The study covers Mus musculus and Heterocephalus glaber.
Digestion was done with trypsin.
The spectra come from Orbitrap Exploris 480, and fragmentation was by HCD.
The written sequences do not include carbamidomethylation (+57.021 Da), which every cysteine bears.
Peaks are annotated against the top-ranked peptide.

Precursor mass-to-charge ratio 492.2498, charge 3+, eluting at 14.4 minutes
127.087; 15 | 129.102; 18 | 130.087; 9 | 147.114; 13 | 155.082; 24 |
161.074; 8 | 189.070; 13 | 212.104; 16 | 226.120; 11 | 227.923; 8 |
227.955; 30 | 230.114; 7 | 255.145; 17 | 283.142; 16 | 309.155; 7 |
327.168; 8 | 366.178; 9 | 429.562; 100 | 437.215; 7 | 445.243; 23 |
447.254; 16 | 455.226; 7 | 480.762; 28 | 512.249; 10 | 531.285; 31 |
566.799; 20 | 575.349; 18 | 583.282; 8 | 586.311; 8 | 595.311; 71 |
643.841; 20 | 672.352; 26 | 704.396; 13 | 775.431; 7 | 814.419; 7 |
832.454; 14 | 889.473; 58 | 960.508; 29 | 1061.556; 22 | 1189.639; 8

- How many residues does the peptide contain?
  Peptide length = 16 residues.

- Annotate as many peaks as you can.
  - y1, 147.114
- y4, 447.254
- y5, 575.349
- y6, 704.396
- y7, 775.431
- y8, 832.454
- y9, 889.473
- y9^2, 445.243
- y10, 960.508
- y10^2, 480.762
- y11, 1061.556
- y11^2, 531.285
- y12^2, 566.799
- y13, 1189.639
- y13^2, 595.311
- y14^2, 643.841
- y14^3, 429.562
- y15^2, 672.352
- b2, 189.070
- y1-H2O, 129.102
- y1-NH3, 130.087
- y13-H2O^2, 586.311
- a2, 161.074
- int GP-CO, 127.087
- int GP, 155.082
- int GPG, 212.104
- int PGA, 226.120
- int GAT, 230.114
- int GPGA, 283.142
- int PGAT, 327.168
- int PGATAG, 455.226

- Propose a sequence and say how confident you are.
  {"MGPGATAGGAEKSNVK": "very high, 99%"}